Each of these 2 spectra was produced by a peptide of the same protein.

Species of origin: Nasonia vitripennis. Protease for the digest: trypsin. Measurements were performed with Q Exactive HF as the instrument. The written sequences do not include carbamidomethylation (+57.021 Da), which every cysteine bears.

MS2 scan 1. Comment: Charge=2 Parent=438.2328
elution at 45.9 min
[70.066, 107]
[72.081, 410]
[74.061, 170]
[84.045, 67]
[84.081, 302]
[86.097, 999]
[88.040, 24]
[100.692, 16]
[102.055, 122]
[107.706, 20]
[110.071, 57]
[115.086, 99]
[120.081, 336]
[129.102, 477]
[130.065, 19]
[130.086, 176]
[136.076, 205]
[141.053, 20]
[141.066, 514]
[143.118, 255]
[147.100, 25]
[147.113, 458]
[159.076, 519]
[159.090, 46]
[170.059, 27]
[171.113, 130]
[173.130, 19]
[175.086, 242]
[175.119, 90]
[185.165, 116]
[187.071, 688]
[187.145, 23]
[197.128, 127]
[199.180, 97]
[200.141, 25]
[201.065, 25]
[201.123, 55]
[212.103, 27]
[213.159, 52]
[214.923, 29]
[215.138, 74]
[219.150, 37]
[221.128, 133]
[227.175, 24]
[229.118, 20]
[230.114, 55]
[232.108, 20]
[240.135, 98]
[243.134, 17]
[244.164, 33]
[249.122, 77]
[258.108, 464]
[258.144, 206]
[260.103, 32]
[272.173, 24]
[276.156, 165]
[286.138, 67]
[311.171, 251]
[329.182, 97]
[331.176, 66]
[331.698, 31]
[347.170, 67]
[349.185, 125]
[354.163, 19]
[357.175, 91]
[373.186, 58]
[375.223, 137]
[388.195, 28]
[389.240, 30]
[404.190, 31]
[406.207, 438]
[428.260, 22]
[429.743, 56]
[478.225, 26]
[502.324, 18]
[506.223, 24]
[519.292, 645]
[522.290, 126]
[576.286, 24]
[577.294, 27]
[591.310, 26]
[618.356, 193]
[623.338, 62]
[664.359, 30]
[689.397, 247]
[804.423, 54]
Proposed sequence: ADAVIGW(ox)K
Confidence: good
Annotated peaks: 72.081: imm V | 84.081: imm K-NH3 | 86.097: imm L/I | 88.040: imm D | 129.102: y1-H2O | 130.086: y1-NH3 | 143.118: int AV-CO | 147.113: y1 | 159.076: a2 | 159.090: imm W | 171.113: int AV | 185.165: int VI-CO | 187.071: b2 | 213.159: int VI | 230.114: a3 | 232.108: int GW(ox)-CO | 258.108: b3 | 260.103: int GW(ox) | 286.138: int DAV | 329.182: a4 | 331.176: y2-H2O | 349.185: y2 | 357.175: b4 | 373.186: int IGW(ox) | 388.195: y3-H2O | 406.207: y3 | 519.292: y4 | 618.356: y5 | 689.397: y6 | 804.423: y7

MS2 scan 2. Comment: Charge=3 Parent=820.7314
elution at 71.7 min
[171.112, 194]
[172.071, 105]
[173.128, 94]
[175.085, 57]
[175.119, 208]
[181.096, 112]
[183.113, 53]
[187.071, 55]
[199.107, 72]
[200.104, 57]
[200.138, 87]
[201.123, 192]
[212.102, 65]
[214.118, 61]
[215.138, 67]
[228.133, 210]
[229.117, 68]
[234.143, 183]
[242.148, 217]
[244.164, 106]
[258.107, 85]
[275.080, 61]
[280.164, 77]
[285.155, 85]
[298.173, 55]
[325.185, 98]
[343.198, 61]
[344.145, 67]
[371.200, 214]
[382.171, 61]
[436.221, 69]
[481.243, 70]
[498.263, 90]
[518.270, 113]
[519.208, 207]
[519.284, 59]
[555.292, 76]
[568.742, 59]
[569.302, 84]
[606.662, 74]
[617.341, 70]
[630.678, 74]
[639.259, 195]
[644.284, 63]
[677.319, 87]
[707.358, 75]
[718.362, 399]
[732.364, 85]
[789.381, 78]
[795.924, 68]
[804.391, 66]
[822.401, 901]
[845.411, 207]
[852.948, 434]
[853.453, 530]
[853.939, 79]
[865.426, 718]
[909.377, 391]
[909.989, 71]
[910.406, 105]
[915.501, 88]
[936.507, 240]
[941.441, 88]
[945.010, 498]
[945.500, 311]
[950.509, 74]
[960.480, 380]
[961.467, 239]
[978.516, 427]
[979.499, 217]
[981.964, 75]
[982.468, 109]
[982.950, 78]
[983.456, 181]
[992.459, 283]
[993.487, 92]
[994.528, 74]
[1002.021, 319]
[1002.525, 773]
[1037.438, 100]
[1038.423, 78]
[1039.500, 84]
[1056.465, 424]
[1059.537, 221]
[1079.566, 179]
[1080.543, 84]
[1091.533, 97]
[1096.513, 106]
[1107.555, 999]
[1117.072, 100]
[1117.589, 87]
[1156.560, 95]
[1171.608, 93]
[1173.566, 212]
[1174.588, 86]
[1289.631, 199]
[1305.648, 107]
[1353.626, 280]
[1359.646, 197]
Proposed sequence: GNLNVGGTQM(ox)LDANVDIDVFHSK
Confidence: firm
Annotated peaks: 172.071: b2 | 234.143: y2 | 285.155: b3 | 371.200: y3 | 382.171: b4-NH3 | 481.243: b5-NH3 | 498.263: b5 | 518.270: y4 | 555.292: b6 | 617.341: y5 | 732.364: y6 | 865.426: y15-H2O^2+ | 960.480: y8 | 981.964: y18^2+ | 982.468: y18^2+ isotope | 1059.537: y9 | 1156.560: y10-NH3 | 1359.646: y12

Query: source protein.
Apolipophorins (100120378, A0A7M7G5E8).